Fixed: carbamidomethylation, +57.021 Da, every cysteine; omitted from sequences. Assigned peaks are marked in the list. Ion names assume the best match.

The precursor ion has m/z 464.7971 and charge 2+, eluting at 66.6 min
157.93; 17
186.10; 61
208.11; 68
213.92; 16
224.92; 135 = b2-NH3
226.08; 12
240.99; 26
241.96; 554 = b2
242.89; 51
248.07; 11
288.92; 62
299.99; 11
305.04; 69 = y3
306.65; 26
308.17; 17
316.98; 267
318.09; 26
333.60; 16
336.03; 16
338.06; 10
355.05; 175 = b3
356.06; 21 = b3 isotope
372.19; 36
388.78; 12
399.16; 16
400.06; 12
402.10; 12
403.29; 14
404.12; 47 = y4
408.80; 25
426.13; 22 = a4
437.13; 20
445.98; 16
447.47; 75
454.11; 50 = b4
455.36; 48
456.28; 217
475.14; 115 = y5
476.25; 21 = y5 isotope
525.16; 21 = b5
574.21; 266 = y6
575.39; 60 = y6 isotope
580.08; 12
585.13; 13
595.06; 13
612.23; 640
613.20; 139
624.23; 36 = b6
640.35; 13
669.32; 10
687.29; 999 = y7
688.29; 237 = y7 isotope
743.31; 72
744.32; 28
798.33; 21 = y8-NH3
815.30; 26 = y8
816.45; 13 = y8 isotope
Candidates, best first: {"LQLVAVGTK": "99%"}
Monoisotopic mass: 927.5753 Da; Precursor mass error: +4.7 ppm; Backbone bonds with an ion: 6 of 8; Protein match: Ribosomal RNA large subunit methyltransferase H (rlmH, P0A8J0); Taxon: Escherichia coli; Precursor neutral mass: 927.580 Da

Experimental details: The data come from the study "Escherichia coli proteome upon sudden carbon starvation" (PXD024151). Origin (species): Escherichia coli. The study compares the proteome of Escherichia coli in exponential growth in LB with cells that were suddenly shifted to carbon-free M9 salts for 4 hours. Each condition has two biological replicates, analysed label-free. The protease used was trypsin. MS/MS on LTQ Orbitrap Elite, fragmentation by CID. Fragments were measured at unit resolution, so match them within 0.5 m/z.